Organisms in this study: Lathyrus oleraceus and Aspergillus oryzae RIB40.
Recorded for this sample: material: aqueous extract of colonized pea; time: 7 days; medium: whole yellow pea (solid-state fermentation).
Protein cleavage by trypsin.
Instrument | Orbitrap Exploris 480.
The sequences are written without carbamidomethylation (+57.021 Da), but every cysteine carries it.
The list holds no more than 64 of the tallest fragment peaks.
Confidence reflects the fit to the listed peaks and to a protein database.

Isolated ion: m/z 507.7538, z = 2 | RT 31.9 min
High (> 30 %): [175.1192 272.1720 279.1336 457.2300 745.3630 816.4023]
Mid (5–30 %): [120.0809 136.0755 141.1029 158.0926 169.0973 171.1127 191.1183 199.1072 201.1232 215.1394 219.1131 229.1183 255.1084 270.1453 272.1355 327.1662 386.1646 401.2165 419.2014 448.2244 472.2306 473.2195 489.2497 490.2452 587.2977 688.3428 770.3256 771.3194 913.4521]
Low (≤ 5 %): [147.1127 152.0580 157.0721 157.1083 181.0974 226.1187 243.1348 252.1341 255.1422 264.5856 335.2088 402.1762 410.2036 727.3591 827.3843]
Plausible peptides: {"TPAGTWEPR": "99%"}
Mods: none
Chemical formula: C45H67N13O14
Calculated mass: 1013.4930 Da
Share of listed intensity explained: 57%
Cleavages seen: 8 of 8
Protein: DNA, SC005 (AO090005000871, Q2URD6)
Measured neutral mass: 1013.493 Da
Order taken from the database: none
Peak identities: int(PA-CO) at 141.1029, y1-H2O at 157.1083, y1-NH3 at 158.0926, int(PA) at 169.0973, a2 at 171.1127, y1 at 175.1192, b2-H2O at 181.0974, b2 at 199.1072, int(PAG) at 226.1187, b3-H2O at 252.1341, y2-NH3 at 255.1422, b3 at 270.1453, y2 at 272.1720, b4 at 327.1662, y3 at 401.2165, b5-H2O at 410.2036, y8-H2O++ at 448.2244, y8++ at 457.2300, y4 at 587.2977, y5 at 688.3428, y6-H2O at 727.3591, y6 at 745.3630, y7 at 816.4023, y8 at 913.4521